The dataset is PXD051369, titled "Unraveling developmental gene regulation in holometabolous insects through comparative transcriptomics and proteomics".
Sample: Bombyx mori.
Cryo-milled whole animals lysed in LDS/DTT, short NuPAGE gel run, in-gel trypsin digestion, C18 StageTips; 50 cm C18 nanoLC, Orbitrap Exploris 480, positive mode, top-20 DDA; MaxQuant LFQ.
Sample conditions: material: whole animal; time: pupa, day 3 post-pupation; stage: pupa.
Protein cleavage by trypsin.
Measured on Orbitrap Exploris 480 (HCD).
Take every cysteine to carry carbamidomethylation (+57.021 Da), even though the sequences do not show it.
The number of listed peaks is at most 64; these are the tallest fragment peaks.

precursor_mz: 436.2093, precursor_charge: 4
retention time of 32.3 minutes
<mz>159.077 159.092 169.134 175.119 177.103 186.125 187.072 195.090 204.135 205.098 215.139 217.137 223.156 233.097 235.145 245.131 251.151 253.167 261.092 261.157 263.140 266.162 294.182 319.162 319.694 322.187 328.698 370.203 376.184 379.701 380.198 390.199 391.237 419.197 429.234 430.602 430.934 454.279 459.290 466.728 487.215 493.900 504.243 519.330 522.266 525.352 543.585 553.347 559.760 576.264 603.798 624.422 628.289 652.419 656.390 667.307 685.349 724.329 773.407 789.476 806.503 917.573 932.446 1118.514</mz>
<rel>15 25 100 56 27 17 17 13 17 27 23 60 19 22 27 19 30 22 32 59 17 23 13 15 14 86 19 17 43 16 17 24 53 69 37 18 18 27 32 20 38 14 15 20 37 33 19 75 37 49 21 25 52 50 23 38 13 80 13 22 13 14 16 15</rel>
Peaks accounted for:
| m/z | ion |
|---|---|
| 319.162 | y3 |
| 390.199 | y4 |
| 576.264 | y6 |
| 932.446 | y11 |
| 466.728 | y11++ |
| 1118.514 | y13 |
| 559.760 | y13++ |
| 628.289 | y14++ |
| 419.197 | y14+++ |
| 543.585 | y17+++ |
| 245.131 | b2 |
| 217.137 | a2 |
Matches:
#1 LMELHGEGGGGKGEAGDK	90%
Modifications: none | Calculated mass: 1740.8101 Da | Error: -1.1 ppm | Explained intensity: 20% | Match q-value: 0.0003 | Species: Bombyx mori | Precursor neutral mass: 1740.808 Da | Residues the ladder does not order: E3-L4, G6-E7, G8-K12, G13-E14, G16-K18
Looks chimeric with: IRPSVVHKPFK (3+), giving y2 294.182, y3 391.237, b4 454.279, y4 519.330, b5 553.347, b6 652.419, y5 656.390, b7 789.476, b8 917.573